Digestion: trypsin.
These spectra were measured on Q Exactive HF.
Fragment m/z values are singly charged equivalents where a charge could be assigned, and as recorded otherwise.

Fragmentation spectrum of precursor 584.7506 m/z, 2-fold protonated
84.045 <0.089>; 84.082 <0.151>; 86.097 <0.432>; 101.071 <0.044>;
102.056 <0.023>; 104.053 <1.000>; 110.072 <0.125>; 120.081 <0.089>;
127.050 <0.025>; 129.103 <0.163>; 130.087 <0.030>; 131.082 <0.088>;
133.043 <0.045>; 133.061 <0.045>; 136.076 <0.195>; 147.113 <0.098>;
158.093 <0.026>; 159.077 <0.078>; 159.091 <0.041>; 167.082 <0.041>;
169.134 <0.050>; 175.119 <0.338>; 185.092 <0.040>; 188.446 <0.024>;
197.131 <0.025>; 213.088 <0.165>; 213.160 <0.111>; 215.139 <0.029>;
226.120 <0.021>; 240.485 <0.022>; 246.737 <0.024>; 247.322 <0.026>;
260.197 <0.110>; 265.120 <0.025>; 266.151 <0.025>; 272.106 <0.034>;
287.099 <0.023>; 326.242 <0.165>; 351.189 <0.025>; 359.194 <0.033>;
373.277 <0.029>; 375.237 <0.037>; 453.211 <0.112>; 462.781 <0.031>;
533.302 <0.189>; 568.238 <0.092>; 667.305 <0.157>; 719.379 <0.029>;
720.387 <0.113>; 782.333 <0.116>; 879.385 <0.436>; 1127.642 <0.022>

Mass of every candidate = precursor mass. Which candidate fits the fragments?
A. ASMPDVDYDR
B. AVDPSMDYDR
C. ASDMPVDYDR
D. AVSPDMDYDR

It's A: ASMPDVDYDR.

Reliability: 0.99
Fragment matches: 104.053 immonium M, 879.385 y7, 175.119 y1, 136.076 immonium Y, 213.088 PD internal, 667.305 y5, 782.333 y6, 453.211 y3, 568.238 y4, 131.082 a2, 159.077 b2, 185.092 PD-28 internal, 272.106 b3-18, 158.093 y1-17